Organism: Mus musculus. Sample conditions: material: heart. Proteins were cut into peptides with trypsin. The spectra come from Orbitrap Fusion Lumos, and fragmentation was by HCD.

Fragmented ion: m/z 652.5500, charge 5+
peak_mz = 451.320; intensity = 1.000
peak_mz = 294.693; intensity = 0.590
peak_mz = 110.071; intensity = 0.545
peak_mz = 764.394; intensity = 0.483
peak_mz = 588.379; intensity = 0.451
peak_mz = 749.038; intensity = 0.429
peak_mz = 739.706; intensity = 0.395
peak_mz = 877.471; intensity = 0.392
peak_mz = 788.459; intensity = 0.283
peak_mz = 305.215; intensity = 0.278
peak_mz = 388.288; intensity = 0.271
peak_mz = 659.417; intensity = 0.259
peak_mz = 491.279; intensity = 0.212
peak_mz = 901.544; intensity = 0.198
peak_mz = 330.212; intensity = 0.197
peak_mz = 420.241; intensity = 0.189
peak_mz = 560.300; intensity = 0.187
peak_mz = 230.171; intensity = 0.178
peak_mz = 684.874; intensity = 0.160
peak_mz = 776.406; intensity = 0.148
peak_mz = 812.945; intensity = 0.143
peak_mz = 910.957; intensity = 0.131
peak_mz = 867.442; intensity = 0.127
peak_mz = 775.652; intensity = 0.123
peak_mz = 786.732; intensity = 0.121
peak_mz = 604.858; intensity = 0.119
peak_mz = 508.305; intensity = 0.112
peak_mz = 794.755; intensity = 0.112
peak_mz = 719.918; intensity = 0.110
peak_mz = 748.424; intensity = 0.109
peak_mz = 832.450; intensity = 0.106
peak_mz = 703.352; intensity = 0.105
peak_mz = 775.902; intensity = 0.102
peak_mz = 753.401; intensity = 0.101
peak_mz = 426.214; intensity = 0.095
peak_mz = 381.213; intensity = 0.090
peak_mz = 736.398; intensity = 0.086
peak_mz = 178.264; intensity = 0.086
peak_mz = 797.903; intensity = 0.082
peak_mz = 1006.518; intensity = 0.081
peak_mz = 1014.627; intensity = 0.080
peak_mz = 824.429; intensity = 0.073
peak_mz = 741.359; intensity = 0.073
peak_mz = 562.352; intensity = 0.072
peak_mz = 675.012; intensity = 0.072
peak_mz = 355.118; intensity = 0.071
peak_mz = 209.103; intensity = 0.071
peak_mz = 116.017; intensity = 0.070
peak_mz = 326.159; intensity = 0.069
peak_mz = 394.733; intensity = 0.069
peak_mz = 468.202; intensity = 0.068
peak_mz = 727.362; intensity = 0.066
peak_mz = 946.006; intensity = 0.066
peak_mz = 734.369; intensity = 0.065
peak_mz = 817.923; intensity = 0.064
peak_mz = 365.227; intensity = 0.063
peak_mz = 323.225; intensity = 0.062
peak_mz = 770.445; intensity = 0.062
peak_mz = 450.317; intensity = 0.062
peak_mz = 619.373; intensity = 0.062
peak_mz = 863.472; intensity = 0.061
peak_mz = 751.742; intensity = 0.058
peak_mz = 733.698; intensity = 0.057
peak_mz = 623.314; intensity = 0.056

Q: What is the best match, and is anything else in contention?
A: {"[TMTpro]-DAC[Carbamidomethyl]IIEK[TMTpro]GEEHC[Carbamidomethyl]GHLIEAHK[TMTpro]": "99%"}

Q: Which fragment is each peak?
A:
ion	m/z
imm(H)	110.071
AH internal	209.103
y2(2+)	294.693
whole tag	305.215
y3(2+)	330.212
HC[Carbamidomethyl]G internal	355.118
y4(2+)	394.733
b1	420.241
y1	451.320
C[Carbamidomethyl]GHL internal	468.202
b2	491.279
EK[TMTpro] internal	562.352
y2	588.379
y8(2+)	604.858
EK[TMTpro]G internal	619.373
a3	623.314
y3	659.417
y9(2+)	684.874
b13(3+)	703.352
b7(2+)	719.918
a4	736.398
b8(2+)	748.424
b14(3+)	749.038
y14(3+)	751.742
y10(2+)	753.401
b4	764.394
y4-H2O	770.445
b15(3+)	786.732
y4	788.459
y15(3+)	794.755
b9(2+)	812.945
y11(2+)	817.923
b16(3+)	824.429
y16(3+)	832.450
b17(3+)	867.442
b5	877.471
y5	901.544
y13(2+)	910.957
b11(2+)	946.006
b6	1006.518
y6	1014.627

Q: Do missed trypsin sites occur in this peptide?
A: 1 found, after K7.

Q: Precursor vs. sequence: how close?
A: Taking 652.5494 as the calculated m/z, the error equals +0.9 ppm.

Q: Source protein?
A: Cytochrome c oxidase copper chaperone (Cox17, P56394), residues 34 to 53.